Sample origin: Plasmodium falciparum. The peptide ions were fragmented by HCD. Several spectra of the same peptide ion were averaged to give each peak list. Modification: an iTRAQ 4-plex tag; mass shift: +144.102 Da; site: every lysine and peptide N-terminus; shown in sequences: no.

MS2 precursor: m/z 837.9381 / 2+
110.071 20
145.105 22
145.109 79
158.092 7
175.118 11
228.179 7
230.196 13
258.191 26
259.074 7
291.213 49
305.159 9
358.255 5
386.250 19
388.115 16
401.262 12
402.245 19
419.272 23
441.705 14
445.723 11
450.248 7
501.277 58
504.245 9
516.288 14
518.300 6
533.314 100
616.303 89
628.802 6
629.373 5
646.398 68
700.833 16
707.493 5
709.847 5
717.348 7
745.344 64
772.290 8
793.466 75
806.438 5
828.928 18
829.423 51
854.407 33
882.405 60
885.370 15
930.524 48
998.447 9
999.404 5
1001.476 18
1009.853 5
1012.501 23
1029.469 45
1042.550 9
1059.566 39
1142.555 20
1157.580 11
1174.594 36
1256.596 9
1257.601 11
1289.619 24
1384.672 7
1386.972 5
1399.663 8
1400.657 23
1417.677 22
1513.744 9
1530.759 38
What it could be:
* IQDDEHFINQK (high)
Share of listed intensity explained: 82%
Backbone bonds with an ion: 10 of 10
Stretches of unproven order: none
Matched peaks:
- y3, 533.314
- b4, 616.303
- whole tag, 145.109
- y5, 793.466
- y4, 646.398
- b5, 745.344
- b6, 882.405
- b3, 501.277
- precursor-17^2, 829.423
- y1, 291.213
- y6, 930.524
- b7, 1029.469
- y7, 1059.566
- y8, 1174.594
- a6, 854.407
- b1, 258.191
- y9, 1289.619
- y2, 419.272
- y10-17, 1400.657
- y10, 1417.677
- b8, 1142.555
- H immonium, 110.071
- y2-17, 402.245
- b2, 386.250
- a7, 1001.476
- precursor-18^2, 828.928
- y10-17^2, 700.833
- y3-17, 516.288
- b6^2, 441.705
- a1, 230.196
- y2-18, 401.262
- b9 M+1, 1257.601
- b9, 1256.596
- y10-18, 1399.663
- a5, 717.348
- b9^2, 628.802
- a2, 358.255
- y4-17, 629.373